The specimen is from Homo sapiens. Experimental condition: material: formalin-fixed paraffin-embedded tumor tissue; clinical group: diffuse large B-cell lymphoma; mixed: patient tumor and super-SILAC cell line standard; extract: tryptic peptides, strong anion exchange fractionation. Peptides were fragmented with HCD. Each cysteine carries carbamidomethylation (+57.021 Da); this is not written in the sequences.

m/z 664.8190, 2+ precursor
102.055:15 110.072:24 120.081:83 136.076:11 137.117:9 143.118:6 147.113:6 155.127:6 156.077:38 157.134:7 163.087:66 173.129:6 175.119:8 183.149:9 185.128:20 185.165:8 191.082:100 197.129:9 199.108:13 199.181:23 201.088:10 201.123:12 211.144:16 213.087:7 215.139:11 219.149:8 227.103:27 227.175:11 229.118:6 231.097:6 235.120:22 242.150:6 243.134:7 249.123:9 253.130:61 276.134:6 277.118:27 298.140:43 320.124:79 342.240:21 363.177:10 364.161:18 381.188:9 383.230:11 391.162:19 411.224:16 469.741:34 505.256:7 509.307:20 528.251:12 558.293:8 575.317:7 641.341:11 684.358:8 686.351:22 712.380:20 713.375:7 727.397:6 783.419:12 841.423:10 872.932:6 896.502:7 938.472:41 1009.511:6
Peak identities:
102.055,immonium E
110.072,immonium H
120.081,immonium F
156.077,y1+
157.134,internal AL-CO
163.087,a1+
185.128,internal AL
191.082,b1+
199.108,internal PE-CO
201.088,internal EA
227.103,internal PE
235.120,y2-H2O+
253.130,y2+
276.134,internal FQ
298.140,internal EAP
320.124,b2+
363.177,y3-H2O+
364.161,y3-NH3+
381.188,y3+
391.162,b3+
411.224,internal PEAL
469.741,y8++
505.256,y9++
558.293,internal PEALF
641.341,y5+
686.351,internal PEALFQ
712.380,y6+
841.423,y7+
938.472,y8+
1009.511,y9+
Peptide matches: {"[+43.0058]-FEAPEALFQPH": "very strong"}
Calculated monoisotopic mass: 1327.6197 Da
Explained intensity: 71%
Bonds covered: 9 of 10
From protein: Actin-related protein 2 (ACTR2, P61160)
Species: Homo sapiens
Neutral mass: 1327.623 Da
Residues whose order the peaks leave open: L7-F8